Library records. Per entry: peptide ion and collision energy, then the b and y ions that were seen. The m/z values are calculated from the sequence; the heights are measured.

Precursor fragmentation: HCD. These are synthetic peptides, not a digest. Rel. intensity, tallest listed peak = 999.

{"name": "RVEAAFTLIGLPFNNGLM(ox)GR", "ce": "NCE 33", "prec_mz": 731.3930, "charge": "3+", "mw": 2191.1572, "x": [175.119, 232.140, 385.219, 388.208, 444.751, 456.257, 462.721, 492.260, 501.293, 511.248, 527.294, 529.803, 549.281, 567.790, 663.324, 674.362, 775.410, 777.367, 888.494, 924.436, 1001.578, 1021.488, 1058.599, 1134.572, 1171.683, 1191.594, 1304.678], "relInt": [49, 70, 16, 159, 139, 17, 17, 15, 92, 702, 91, 67, 91, 43, 84, 112, 416, 194, 676, 131, 80, 999, 739, 25, 285, 134, 34], "label": ["y1", "y2", "b3", "b7^2", "b8^2", "b4", "y8^2", "y4", "b9^2", "y9^2", "b5", "b10^2", "y5", "y10^2", "y6", "b6", "b7", "y7", "b8", "y8", "b9", "y9", "b10", "y10", "b11", "y11", "y12"]}

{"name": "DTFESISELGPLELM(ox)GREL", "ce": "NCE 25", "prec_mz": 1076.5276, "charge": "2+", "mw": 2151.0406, "x": [217.082, 364.150, 474.267, 493.193, 580.225, 621.302, 693.309, 730.377, 734.387, 780.341, 830.435, 863.429, 894.956, 909.384, 946.459, 968.490, 1022.468, 1073.566, 1079.489, 1130.587, 1243.672, 1372.714, 1459.746], "relInt": [28, 59, 185, 132, 142, 141, 154, 34, 186, 58, 42, 170, 39, 114, 31, 55, 184, 539, 114, 999, 257, 77, 169], "label": ["b2", "b3", "y4", "b4", "b5", "y5", "b6", "y13^2", "y6", "b7", "y15^2", "y7", "y16^2", "b8", "b17^2", "y17^2", "b9", "y9", "b10", "y10", "y11", "y12", "y13"]}

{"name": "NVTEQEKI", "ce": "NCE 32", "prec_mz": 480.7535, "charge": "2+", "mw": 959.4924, "x": [132.102, 214.119, 260.197, 315.166, 374.198, 389.239, 415.206, 423.732, 517.298, 646.341, 747.388, 846.457], "relInt": [64, 293, 313, 47, 14, 137, 11, 11, 152, 164, 999, 43], "label": ["y1", "b2", "y2", "b3", "y6^2", "y3", "b7^2", "y7^2", "y4", "y5", "y6", "y7"]}

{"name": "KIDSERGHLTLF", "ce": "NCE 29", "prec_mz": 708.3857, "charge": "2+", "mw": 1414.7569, "x": [166.086, 242.186, 279.170, 357.213, 380.218, 444.245, 462.238, 493.302, 518.780, 530.283, 569.304, 573.288, 587.796, 625.846, 630.361, 644.338, 687.382, 729.389, 786.410, 843.484, 923.469, 972.526, 1036.553, 1059.558, 1137.601, 1174.585, 1287.669], "relInt": [56, 69, 137, 114, 34, 9, 156, 21, 515, 17, 949, 19, 45, 999, 18, 77, 28, 38, 30, 34, 137, 20, 139, 119, 27, 266, 80], "label": ["y1", "b2", "y2", "b3", "y3", "b4", "b8^2", "y4", "b9^2", "y9^2", "b10^2", "b5", "y10^2", "b11^2", "y5", "y11^2", "y6", "b6", "b7", "y7", "b8", "y8", "b9", "y9", "b10", "y10", "y11"]}

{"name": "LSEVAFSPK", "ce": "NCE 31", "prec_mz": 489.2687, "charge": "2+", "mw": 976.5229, "x": [147.113, 201.123, 244.166, 275.155, 330.166, 331.198, 429.234, 432.727, 478.266, 549.303, 648.372, 777.414, 864.446], "relInt": [205, 736, 630, 26, 177, 485, 35, 24, 288, 716, 634, 741, 999], "label": ["y1", "b2", "y2", "y5^2", "b3", "y3", "b4", "y8^2", "y4", "y5", "y6", "y7", "y8"]}

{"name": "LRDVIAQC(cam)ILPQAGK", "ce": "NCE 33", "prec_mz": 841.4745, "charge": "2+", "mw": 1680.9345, "x": [147.113, 204.134, 275.171, 398.737, 478.753, 500.283, 597.372, 613.367, 668.409, 796.468, 956.498, 1069.582, 1182.666], "relInt": [176, 246, 318, 53, 67, 999, 58, 80, 55, 159, 169, 269, 827], "label": ["y1", "y2", "y3", "b7^2", "b8^2", "y5", "b5", "y6", "b6", "b7", "b8", "b9", "b10"]}

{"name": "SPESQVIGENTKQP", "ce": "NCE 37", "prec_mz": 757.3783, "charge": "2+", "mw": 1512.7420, "x": [116.071, 185.092, 244.129, 314.135, 372.224, 401.167, 529.225, 628.294, 741.378, 773.379, 886.463, 927.442], "relInt": [405, 772, 141, 999, 52, 292, 571, 686, 193, 45, 56, 58], "label": ["y1", "b2", "y2", "b3", "y3", "b4", "b5", "b6", "b7", "y7", "y8", "b9"]}

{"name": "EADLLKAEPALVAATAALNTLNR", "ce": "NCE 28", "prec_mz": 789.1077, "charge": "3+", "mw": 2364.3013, "x": [175.119, 289.162, 316.114, 402.246, 429.198, 503.294, 519.777, 542.282, 576.319, 617.337, 625.853, 661.372, 696.890, 730.421, 747.414, 801.458, 818.451, 870.457, 872.495, 973.543, 1038.547, 1044.580, 1115.617, 1151.631, 1250.699], "relInt": [74, 235, 46, 115, 53, 161, 181, 110, 658, 638, 962, 782, 233, 697, 289, 999, 202, 153, 609, 623, 383, 409, 294, 546, 108], "label": ["y1", "y2", "b3", "y3", "b4", "y4", "b10^2", "b5", "b11^2", "y5", "b12^2", "b13^2", "b14^2", "y6", "b15^2", "y7", "b17^2", "b8", "y8", "y9", "b10", "y10", "y11", "b11", "b12"]}

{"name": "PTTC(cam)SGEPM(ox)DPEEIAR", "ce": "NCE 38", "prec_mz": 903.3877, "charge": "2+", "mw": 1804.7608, "x": [175.119, 199.108, 246.156, 300.155, 359.240, 488.283, 537.250, 714.378, 829.405, 1073.493], "relInt": [93, 125, 57, 27, 76, 97, 48, 999, 57, 155], "label": ["y1", "b2", "y2", "b3", "y3", "y4", "y9^2", "y6", "y7", "y9"]}

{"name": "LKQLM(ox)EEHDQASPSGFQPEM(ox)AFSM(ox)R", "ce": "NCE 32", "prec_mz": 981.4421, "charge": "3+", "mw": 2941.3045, "x": [175.119, 205.097, 242.186, 370.245, 409.186, 483.329, 500.715, 556.255, 570.771, 627.292, 634.801, 670.319, 713.835, 758.832, 762.362, 774.327, 805.878, 834.388, 888.450, 903.370, 907.923, 971.952, 1000.423, 1025.508, 1128.481, 1140.535, 1268.594, 1311.086, 1332.571, 1339.631, 1426.663, 1516.656], "relInt": [106, 50, 188, 194, 153, 35, 327, 196, 90, 105, 201, 205, 210, 166, 61, 105, 54, 105, 75, 66, 63, 86, 999, 75, 125, 112, 151, 46, 67, 158, 270, 127], "label": ["y1", "y3^2", "b2", "b3", "y3", "b4", "y8^2", "y4", "b9^2", "y5", "b10^2", "b11^2", "b12^2", "y13^2", "b13^2", "y6", "b14^2", "b15^2", "b7", "y7", "b16^2", "b17^2", "y8", "b8", "y9", "b9", "b10", "b23^2", "y11", "b11", "b12", "y13"]}

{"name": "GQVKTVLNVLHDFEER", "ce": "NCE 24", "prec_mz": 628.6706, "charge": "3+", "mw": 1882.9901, "x": [175.119, 186.087, 285.156, 304.162, 416.683, 420.751, 470.285, 473.225, 579.781, 580.273, 595.356, 636.323, 652.870, 695.299, 736.381, 790.925, 800.428, 832.358, 840.494, 849.962, 855.446, 939.562, 945.442, 1052.646], "relInt": [165, 359, 188, 510, 583, 210, 257, 384, 127, 236, 374, 184, 200, 481, 929, 598, 888, 999, 325, 609, 123, 351, 265, 159], "label": ["y1", "b2", "b3", "y2", "y6^2", "b8^2", "b9^2", "y7^2", "y9^2", "y4", "b11^2", "y10^2", "b12^2", "y5", "y12^2", "b14^2", "y13^2", "y6", "b8", "y14^2", "b15^2", "b9", "y7", "b10"]}

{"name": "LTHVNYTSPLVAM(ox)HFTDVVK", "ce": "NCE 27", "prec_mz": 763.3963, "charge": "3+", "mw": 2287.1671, "x": [147.113, 246.181, 345.250, 352.198, 451.266, 532.266, 561.324, 686.868, 728.373, 780.908, 829.420, 845.452, 862.440, 916.452, 919.461, 968.995, 972.470, 992.487, 1063.524, 1126.589, 1162.593], "relInt": [856, 137, 113, 871, 649, 468, 164, 472, 170, 447, 137, 523, 456, 353, 999, 730, 770, 189, 674, 351, 164], "label": ["y1", "y2", "y3", "b3", "b4", "y9^2", "y5", "y12^2", "b6", "y14^2", "b7", "y7", "y15^2", "b8", "y16^2", "y17^2", "b17^2", "y8", "y9", "b10", "y10"]}